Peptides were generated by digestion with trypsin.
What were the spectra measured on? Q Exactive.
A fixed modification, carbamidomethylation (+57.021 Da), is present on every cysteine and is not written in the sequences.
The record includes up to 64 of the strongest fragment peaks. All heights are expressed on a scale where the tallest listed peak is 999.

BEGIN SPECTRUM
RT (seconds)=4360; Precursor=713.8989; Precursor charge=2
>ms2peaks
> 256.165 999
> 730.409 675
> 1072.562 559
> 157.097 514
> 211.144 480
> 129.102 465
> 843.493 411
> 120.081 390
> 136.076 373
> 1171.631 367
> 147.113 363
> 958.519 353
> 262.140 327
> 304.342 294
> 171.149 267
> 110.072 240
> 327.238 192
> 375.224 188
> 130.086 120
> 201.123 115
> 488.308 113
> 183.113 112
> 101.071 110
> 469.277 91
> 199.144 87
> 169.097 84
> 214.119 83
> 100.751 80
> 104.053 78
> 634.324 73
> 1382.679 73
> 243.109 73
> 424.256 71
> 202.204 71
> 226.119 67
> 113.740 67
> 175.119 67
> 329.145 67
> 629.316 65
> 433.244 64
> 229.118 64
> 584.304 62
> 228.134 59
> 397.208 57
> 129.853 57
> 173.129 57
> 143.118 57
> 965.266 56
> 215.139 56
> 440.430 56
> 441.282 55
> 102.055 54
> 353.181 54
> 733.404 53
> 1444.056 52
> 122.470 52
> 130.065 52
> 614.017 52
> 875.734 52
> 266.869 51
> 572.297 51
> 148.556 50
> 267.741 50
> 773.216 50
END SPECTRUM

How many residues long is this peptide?
Number of residues: 14.

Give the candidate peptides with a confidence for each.
#1 VGVVNDLGGQLLDK 99%

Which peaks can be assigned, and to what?
101.071 -> Imm-Q, 129.102 -> a2, 130.086 -> y1-NH3, 147.113 -> y1, 157.097 -> b2, 171.149 -> internal VV-CO, 199.144 -> internal VV, 201.123 -> internal DL-CO, 214.119 -> internal VN, 228.134 -> internal LGG, 229.118 -> internal DL, 243.109 -> internal GGQ, 256.165 -> b3, 262.140 -> y2, 329.145 -> internal VND, 375.224 -> y3, 441.282 -> a5, 469.277 -> b5, 488.308 -> y4, 584.304 -> b6, 730.409 -> y7, 843.493 -> y8, 958.519 -> y9, 1072.562 -> y10, 1171.631 -> y11

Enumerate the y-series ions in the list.
y1, y2, y3, y4, y7, y8, y9, y10 and y11.

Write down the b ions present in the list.
b2, b3, b5 and b6.

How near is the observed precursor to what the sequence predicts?
The calculated m/z is 713.8986, so the error is +0.4 ppm.